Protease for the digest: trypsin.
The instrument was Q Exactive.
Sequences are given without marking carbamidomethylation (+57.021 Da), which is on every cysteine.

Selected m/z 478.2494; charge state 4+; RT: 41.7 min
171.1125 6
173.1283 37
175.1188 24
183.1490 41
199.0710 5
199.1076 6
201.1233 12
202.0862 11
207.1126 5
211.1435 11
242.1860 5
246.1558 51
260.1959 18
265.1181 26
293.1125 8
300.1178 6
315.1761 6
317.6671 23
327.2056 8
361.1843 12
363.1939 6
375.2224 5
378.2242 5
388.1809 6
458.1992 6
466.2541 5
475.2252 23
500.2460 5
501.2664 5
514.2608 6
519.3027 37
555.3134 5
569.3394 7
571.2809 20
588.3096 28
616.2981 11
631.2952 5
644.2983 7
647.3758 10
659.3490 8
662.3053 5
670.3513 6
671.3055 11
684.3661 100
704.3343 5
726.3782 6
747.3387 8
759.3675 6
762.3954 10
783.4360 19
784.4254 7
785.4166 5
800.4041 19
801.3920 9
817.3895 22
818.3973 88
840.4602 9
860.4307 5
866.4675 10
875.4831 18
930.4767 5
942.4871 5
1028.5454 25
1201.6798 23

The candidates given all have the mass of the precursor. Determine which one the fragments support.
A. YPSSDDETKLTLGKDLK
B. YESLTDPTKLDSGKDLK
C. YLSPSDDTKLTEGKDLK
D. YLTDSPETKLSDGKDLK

B = YESLTDPTKLDSGKDLK. Compare the matched b and y ions: 3 for A, 8 for B, 4 for C and 5 for D.

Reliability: confident, 99%
Marked peaks:
265.12	a2+
1201.68	y11+
817.39	b15-NH3++
260.20	y2+
875.48	y8+
647.38	y6+
762.40	y7+
293.11	b2+
759.37	b14-H2O++
704.33	b13++
242.19	y2-H2O+
375.22	y3+